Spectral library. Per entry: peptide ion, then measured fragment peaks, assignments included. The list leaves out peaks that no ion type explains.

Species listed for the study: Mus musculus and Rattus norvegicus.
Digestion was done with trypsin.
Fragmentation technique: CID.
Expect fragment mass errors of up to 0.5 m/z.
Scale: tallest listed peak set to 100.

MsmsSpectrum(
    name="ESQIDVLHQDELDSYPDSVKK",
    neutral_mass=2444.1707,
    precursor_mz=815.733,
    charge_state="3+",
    Mz=np.array([327.13, 440.29, 461.40, 555.24, 576.50, 673.46, 674.47, 762.19, 772.84, 831.09, 836.59, 837.45, 887.37, 923.49, 924.60, 937.01, 994.68, 1020.59, 1038.59, 1039.57, 1051.21, 1115.43, 1151.77, 1276.66, 1294.70, 1389.82]),
    h=np.array([16, 9, 13, 11, 9, 85, 14, 11, 12, 24, 19, 8, 22, 36, 10, 30, 100, 9, 34, 12, 60, 9, 12, 25, 7, 6]),
    annotation=["b3-H2O", "b4-H2O", "y4", "b5-H2O", "y5 or y10^2+", "y6", "y6 13C", "b13^2+ or y13^2+", "y20^3+", "y14^2+", "y7", "y7 13C", "y15^2+ or b15^2+", "y8", "y8 13C", "y16^2+", "y17^2+", "y9-H2O", "y9", "y9 13C", "y18^2+", "y19^2+", "y10", "b11-H2O", "b11", "b12-H2O"]
)
Confidence: 99%

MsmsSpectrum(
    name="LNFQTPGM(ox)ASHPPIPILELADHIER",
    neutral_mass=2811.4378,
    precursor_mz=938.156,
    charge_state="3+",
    Mz=np.array([536.34, 554.31, 653.57, 807.02, 853.53, 982.71, 1056.97, 1095.73, 1105.38, 1155.91, 1190.75, 1208.72, 1209.70, 1210.98, 1293.50, 1305.89, 1306.81, 1613.00, 1614.01]),
    h=np.array([6, 12, 5, 14, 4, 5, 12, 7, 100, 37, 6, 42, 16, 9, 10, 11, 5, 7, 4]),
    annotation=["y4-H2O", "y4", "y11^2+", "y14^2+", "y7", "y8", "y19^2+", "y9", "y20^2+", "y21^2+", "y10-H2O", "y10", "y10 13C", "y22-H2O^2+ or y22-NH3^2+", "y23^2+", "y11", "y11 13C", "y14", "y14 13C"]
)
Confidence: 98%

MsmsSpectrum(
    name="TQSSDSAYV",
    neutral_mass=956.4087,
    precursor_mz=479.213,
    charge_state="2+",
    Mz=np.array([136.04, 230.11, 281.10, 317.18, 439.07, 440.14, 519.27, 554.21, 606.14, 659.28, 677.30, 728.35, 822.28, 823.43, 840.31]),
    h=np.array([7, 3, 30, 4, 14, 3, 6, 3, 5, 27, 96, 4, 20, 4, 100]),
    annotation=["Y immonium", "b2", "y2", "b3", "y4", "y4 13C", "b5", "y5", "b6", "b7-H2O", "b7", "y7", "b8-H2O", "b8-H2O 13C", "b8"]
)
Confidence: 99%

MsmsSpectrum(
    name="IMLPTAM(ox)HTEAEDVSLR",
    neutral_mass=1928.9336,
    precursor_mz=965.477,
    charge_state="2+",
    Mz=np.array([375.20, 474.27, 475.19, 578.95, 589.28, 627.33, 687.98, 718.38, 777.99, 787.04, 789.36, 790.36, 834.61, 843.60, 883.40, 911.43, 918.45, 919.48, 1019.50, 1020.48, 1138.60, 1141.57, 1156.54, 1157.58, 1212.50, 1303.61, 1304.65, 1341.72, 1374.59, 1456.62, 1475.67, 1572.79, 1573.77]),
    h=np.array([3, 19, 4, 3, 7, 3, 3, 6, 23, 100, 14, 3, 9, 37, 3, 4, 13, 5, 19, 8, 4, 4, 27, 11, 3, 11, 4, 4, 3, 8, 4, 15, 8]),
    annotation=["y3", "y4", "y4 13C", "y10^2+", "y5", "b6", "y12^2+", "y6", "y14-H2O^2+", "y14^2+", "y7", "y7 13C", "y15-H2O^2+", "y15^2+", "a8", "b8", "y8", "y8 13C", "y9", "y9 13C", "y10-H2O", "b10", "y10", "y10 13C", "b11", "y11", "y11 13C", "b12", "y12", "b13", "y13", "y14", "y14 13C"]
)
Confidence: 99%